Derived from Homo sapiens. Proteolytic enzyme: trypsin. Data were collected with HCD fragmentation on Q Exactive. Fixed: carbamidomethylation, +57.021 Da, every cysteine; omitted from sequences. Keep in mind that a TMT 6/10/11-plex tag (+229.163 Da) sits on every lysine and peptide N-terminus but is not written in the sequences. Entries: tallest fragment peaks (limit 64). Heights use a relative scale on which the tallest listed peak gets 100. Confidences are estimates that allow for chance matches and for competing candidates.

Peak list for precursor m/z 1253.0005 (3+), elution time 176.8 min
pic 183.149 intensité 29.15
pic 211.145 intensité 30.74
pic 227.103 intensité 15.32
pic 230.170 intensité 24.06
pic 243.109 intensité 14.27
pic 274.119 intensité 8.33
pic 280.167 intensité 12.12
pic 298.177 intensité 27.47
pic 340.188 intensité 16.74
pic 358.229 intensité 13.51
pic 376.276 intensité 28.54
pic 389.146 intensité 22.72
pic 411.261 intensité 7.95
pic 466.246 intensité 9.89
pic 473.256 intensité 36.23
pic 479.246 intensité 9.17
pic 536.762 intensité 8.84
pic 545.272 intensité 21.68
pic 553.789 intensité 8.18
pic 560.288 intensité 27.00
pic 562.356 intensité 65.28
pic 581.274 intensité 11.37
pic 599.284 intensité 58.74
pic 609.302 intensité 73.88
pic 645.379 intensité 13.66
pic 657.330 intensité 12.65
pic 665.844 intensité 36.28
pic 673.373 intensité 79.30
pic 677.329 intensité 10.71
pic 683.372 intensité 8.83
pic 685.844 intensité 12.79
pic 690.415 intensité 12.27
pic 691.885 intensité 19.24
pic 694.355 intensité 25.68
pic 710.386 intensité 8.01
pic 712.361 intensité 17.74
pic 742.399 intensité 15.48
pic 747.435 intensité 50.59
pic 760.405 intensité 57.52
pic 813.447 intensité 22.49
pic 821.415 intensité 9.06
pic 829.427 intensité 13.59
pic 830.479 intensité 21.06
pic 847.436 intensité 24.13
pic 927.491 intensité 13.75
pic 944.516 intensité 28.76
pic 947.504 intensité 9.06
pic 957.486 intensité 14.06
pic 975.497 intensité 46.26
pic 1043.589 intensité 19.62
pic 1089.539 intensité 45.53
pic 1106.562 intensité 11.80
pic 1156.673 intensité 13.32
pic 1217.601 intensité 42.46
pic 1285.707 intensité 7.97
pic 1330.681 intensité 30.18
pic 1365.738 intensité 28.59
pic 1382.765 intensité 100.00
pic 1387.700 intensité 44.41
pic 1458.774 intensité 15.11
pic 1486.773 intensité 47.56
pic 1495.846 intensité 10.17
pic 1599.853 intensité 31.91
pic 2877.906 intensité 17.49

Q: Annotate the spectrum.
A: [(183.149, "int. LP-CO"), (211.145, "int. LP"), (227.103, "int. PE"), (230.170, "whole tag"), (243.109, "int. QN"), (274.119, "int. SW"), (280.167, "int. PLS-H2O"), (298.177, "int. PLS"), (340.188, "int. IPE"), (358.229, "b1+"), (376.276, "y1+"), (389.146, "int. SWD"), (411.261, "int. LPLS"), (473.256, "b2+"), (560.288, "b3+"), (562.356, "y2+"), (599.284, "int. PLSWD"), (645.379, "a4+"), (673.373, "b4+"), (690.415, "y3+"), (742.399, "b5-H2O+"), (747.435, "y4+"), (760.405, "b5+"), (829.427, "b6-H2O+"), (830.479, "y5-CH4SO+"), (847.436, "b6+"), (944.516, "y6-CH4SO+"), (947.504, "a7+"), (957.486, "b7-H2O+"), (975.497, "b7+"), (1043.589, "y7-CH4SO+"), (1089.539, "b8+"), (1156.673, "y8-CH4SO+"), (1217.601, "b9+"), (1285.707, "y9-CH4SO+"), (1330.681, "b10+"), (1382.765, "y10-CH4SO+"), (1387.700, "b11+"), (1458.774, "a12+"), (1486.773, "b12+"), (1495.846, "y11-CH4SO+"), (1599.853, "b13+")]

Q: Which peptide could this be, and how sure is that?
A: QDSLSSQNQLGVLPLSWDIPELVNM(+15.99)GQWK [probable, 90%]

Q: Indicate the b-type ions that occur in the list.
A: b1, b2, b3, b4, b5, b6, b7, b8, b9, b10, b11, b12 and b13.

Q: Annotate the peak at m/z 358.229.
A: That's b1+ at m/z 358.229, in other words the first residue (Q), charge 1+.